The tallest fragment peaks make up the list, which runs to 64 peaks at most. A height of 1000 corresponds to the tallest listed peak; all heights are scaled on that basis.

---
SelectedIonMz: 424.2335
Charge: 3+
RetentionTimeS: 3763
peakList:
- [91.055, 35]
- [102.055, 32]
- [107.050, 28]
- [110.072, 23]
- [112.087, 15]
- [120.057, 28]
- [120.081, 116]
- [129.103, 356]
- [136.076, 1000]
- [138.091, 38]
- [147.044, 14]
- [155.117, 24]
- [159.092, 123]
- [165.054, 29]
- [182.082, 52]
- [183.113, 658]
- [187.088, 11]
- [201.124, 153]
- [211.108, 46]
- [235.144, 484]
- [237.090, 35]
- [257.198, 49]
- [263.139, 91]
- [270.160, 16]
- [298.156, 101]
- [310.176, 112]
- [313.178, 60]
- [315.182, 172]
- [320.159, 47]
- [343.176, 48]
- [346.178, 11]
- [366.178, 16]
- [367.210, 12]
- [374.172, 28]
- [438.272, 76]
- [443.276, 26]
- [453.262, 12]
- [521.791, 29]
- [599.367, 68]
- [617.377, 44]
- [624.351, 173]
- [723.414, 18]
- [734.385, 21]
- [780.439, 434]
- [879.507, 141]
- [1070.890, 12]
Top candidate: EVYVGVWKKY (very high, 99%)
Mods: none
Share of listed intensity explained: 65%
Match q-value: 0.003
Species: Homo sapiens
Order taken from the database: E1-V2
Peak identities: 136.076 immonium Y, 235.144 int(VY-CO), 780.439 y6, 624.351 y4, 315.182 int(WK), 201.124 a2, 879.507 y7, 159.092 immonium W, 310.176 y2, 263.139 int(VY), 438.272 y3, 182.082 y1, 257.198 int(KK), 343.176 int(GVW), 320.159 int(YVG), 211.108 b2-H2O, 102.055 a1, 521.791 y8++, 374.172 b3-H2O, 443.276 int(WKK), 723.414 y5

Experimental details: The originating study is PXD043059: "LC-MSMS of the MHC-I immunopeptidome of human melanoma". Species of origin: Homo sapiens. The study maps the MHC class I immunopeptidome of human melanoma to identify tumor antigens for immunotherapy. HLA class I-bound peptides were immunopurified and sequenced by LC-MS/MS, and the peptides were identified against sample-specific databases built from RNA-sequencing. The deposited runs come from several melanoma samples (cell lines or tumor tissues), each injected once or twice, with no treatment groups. Sample details: extract: MHC class I immunoprecipitated peptides. The workflow contained no protease digestion step. MS used: orbitrap.